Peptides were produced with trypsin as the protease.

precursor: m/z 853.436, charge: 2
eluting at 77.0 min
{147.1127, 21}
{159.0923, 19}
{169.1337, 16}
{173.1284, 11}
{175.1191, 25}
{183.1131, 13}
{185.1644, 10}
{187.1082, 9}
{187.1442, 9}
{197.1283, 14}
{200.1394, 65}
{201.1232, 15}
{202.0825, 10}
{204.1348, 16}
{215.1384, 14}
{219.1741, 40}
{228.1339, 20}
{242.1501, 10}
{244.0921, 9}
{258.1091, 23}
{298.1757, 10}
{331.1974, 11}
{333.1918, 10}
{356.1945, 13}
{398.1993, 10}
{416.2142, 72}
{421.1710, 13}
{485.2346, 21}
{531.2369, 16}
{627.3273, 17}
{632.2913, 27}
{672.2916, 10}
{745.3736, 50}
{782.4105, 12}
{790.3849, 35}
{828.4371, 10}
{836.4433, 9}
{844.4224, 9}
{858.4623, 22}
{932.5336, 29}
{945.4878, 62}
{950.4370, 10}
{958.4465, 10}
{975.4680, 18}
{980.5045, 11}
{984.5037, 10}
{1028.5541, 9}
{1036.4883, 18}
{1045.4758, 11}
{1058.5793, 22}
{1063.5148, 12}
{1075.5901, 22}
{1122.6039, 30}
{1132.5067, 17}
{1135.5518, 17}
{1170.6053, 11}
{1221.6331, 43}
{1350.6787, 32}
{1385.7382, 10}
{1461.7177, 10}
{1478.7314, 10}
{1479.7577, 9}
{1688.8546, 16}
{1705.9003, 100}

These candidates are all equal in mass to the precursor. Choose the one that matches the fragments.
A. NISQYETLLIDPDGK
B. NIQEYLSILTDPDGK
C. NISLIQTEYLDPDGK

B, that is, NIQEYLSILTDPDGK. The counts of b and y ions that match are 6 for A, 15 for B and 6 for C.

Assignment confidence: secure
Peak assignments:
147.11 y1
204.13 y2
416.21 y4
531.24 y5
632.29 y6
745.37 y7
858.46 y8
945.49 y9
1058.58 y10
1221.63 y11
1350.68 y12
1478.73 y13
228.13 b2
356.19 b3
485.23 b4
187.11 y2-NH3
398.20 y4-H2O
1461.72 y13-NH3
200.14 a2
844.42 prec-H2O(2+)
173.13 int LS-CO
183.11 int LS-H2O
187.14 int LT-CO
197.13 int LT-H2O
201.12 int LS
215.14 int LT
242.15 int IQ
258.11 int QE
421.17 int QEY